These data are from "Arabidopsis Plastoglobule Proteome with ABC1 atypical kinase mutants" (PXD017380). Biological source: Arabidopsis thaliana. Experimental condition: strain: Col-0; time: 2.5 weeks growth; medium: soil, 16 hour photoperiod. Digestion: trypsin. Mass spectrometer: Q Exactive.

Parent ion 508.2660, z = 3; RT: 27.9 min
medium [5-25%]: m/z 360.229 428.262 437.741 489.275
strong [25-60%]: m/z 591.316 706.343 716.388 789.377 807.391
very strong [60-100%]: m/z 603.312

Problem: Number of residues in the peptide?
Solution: A total of 13 residues.

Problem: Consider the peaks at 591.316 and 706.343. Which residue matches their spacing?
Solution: The two peaks differ by 115.027; this matches aspartate (D), residue mass 115.027.

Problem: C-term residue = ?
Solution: K, lysine.

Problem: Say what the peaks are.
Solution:
360.229: y3 +NVK
603.312: y5 +NE
591.316: b5
706.343: b6 +D
807.391: b7 +T
789.377: b7-H2O

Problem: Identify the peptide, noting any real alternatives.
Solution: KALDYDTLNENVK
Posterior probability: 99%

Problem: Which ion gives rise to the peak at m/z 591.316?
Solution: Identity of m/z 591.316: b5 - the first 5 residues (KALDY), charge 1+.

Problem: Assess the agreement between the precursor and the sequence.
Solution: m/z (calc) = 508.2631; error = +5.7 ppm.

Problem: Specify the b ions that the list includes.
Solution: b5, b6 and b7.